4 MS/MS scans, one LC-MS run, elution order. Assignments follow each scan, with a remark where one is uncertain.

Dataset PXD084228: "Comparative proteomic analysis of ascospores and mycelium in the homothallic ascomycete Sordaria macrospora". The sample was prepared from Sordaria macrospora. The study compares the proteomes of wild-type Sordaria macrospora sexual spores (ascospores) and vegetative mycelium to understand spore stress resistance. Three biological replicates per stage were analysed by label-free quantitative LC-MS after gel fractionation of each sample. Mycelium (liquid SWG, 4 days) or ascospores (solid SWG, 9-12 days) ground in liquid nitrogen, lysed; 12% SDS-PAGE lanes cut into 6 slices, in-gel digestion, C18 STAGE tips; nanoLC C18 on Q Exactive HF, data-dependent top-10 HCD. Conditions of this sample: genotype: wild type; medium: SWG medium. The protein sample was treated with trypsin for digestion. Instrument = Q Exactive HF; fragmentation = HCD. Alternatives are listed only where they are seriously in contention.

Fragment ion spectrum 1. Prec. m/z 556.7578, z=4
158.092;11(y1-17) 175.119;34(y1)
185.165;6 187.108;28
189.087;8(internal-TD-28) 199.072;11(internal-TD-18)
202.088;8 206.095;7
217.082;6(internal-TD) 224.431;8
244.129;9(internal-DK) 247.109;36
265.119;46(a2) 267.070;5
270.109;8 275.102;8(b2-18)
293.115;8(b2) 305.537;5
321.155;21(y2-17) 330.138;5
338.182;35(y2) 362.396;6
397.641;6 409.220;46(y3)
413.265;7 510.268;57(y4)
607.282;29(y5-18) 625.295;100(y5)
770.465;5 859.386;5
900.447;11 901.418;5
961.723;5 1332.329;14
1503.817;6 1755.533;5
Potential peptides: {"EYTDKYGKDDVDGIDTAYR": 0.90}
Error: +2.4 ppm | Share of listed intensity explained: 69% | Backbone bonds with an ion: 6 of 18 | Protein's organism: Sordaria macrospora | Neutral mass: 2223.002 Da

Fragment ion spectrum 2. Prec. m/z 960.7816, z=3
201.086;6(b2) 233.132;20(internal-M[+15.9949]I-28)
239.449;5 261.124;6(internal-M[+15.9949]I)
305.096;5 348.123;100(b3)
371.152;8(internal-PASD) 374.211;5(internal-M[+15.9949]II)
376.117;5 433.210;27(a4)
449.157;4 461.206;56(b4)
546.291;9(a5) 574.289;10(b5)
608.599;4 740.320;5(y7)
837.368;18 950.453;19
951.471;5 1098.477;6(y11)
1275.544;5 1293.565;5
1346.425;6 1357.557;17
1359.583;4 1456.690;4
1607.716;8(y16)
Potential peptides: {"AEM[+15.9949]IIPASDISEHISTAGTEASGTSNM[+15.9949]K": 0.90}
Error: +2.3 ppm | Share of listed intensity explained: 72% | Backbone bonds with an ion: 7 of 27 | Protein's organism: Sordaria macrospora | Neutral mass: 2879.323 Da

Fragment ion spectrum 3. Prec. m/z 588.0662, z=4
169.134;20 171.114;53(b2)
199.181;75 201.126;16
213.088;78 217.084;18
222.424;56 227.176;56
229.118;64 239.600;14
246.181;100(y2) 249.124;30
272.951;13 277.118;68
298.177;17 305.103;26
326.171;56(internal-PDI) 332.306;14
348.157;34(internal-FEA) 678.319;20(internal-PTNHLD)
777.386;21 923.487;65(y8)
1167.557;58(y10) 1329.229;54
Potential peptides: {"AVFEAPDILLLDEPTNHLDVK": 0.60, "another sequence or form": 0.40}
Neutral mass: 2348.236 Da

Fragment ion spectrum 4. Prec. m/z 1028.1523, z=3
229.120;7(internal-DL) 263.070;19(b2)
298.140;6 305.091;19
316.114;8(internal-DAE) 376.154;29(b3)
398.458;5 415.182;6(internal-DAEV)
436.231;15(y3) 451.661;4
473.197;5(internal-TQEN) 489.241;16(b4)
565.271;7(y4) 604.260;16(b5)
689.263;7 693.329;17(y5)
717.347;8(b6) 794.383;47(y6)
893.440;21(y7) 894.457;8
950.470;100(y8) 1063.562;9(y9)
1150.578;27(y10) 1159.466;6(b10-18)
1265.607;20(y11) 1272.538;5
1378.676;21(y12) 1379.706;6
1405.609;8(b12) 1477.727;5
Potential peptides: {"M[+15.9949]DLIDLDEDTIDAEVLDSLGVTQENFR": 0.99}
Error: +0.5 ppm | Share of listed intensity explained: 86% | Backbone bonds with an ion: 16 of 26 | Protein's organism: Sordaria macrospora | Neutral mass: 3081.435 Da